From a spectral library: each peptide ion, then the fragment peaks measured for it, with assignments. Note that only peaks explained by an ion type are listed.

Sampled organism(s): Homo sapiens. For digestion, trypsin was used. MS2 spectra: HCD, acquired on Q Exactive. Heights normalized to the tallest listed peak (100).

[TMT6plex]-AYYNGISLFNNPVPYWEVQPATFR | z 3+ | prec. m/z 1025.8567
120.081 23 imm F
136.076 12 imm Y
159.092 10 imm W
175.119 10 y1
229.093 8 internal NN
230.170 33 cleaved tag
233.128 29 internal PY-CO
249.123 8 internal TF
261.123 20 internal PY
262.118 9 internal FN
301.207 15 b1
316.129 10 internal WE
322.188 6 y2
415.198 7 internal WEV
447.204 13 internal PYW
464.270 23 b2
574.298 12 y5-NH3
576.245 16 internal PYWE
591.325 40 y5
627.334 23 b3
675.314 7 internal PYWEV
719.387 21 y6
741.378 21 b4
798.398 61 b5
818.452 17 y7
883.486 21 a6
911.482 35 b6
947.494 15 y8
980.504 29 b7-H2O
998.514 39 b7
1093.589 13 b8-H2O
1111.597 18 b8
1133.575 16 y9
1258.667 9 b9
1372.711 13 b10
1393.688 100 y11
1486.746 13 b11
1589.815 17 y13
Confidence: 0.99

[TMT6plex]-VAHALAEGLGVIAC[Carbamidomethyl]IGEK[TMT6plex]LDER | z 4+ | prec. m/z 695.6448
157.097 3 internal GV
157.134 5 internal AL-CO
175.119 10 y1
185.129 4 internal AL
201.087 3 internal AE
228.134 4 internal GLG
230.170 14 cleaved tag
258.108 7 internal AEG
269.171 100 b3++
270.183 5 internal LGV
287.135 3 y2-NH3
301.244 3 a1
304.162 48 y2
304.690 72 b4++
329.239 8 b1
361.232 27 b5++
396.750 15 b6++
400.276 44 b2
461.271 8 b7++
489.782 21 b8++
509.340 7 a3
537.336 28 b3
574.836 5 b10++
575.336 5 b10++ isotope
580.378 4 a4
594.842 3 y8++
608.372 26 b4
674.858 4 y9++
675.362 4 y9++ isotope
710.378 8 y10++
721.458 10 b5
766.918 12 y11++
792.497 3 b6
816.453 3 y12++
844.965 12 y13++
845.465 14 y13++ isotope
901.498 3 y14++
930.019 5 y15++
930.517 7 y15++ isotope
994.538 3 y16++
1030.057 3 y17++
1075.593 6 y7
1188.677 3 y8
1189.683 3 y8 isotope
1348.709 6 y9
1419.750 7 y10
1420.749 7 y10 isotope
1532.823 5 y11
1533.818 8 y11 isotope
Confidence: 0.99

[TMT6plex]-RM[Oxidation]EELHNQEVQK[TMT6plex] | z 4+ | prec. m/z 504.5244
230.171 51 cleaved tag
244.157 9 y2-NH3++
347.850 14 b6+++
376.277 100 y1
385.865 44 b7+++
396.200 29 b4++
428.551 14 b8+++
452.742 36 b5++
486.326 19 y2-H2O
487.308 62 y2-NH3
521.272 54 b6++
578.294 36 b7++
603.405 62 y3
642.325 7 b8++
714.436 10 y4-H2O
727.396 24 b4-CH4SO
732.447 23 y4
791.391 9 b4
840.481 20 b5-CH4SO
904.477 9 b5
Confidence: 0.99

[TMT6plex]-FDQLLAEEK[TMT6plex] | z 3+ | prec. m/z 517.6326
120.081 1 imm F
157.134 3 internal LA-CO
173.092 7 internal AE-CO
185.129 1 internal LA
201.087 5 internal AE
230.170 27 cleaved tag
244.157 4 y2-H2O++
349.244 1 a1
376.276 44 y1
377.238 6 b1
487.308 8 y2-H2O
492.266 60 b2
505.319 40 y2
592.329 17 a3
616.352 9 y3-H2O
620.325 100 b3
634.361 27 y3
687.387 2 y4-H2O
705.403 44 y4
733.409 60 b4
800.467 1 y5-H2O
818.485 5 y5
846.490 7 b5
917.529 3 b6
Confidence: 0.99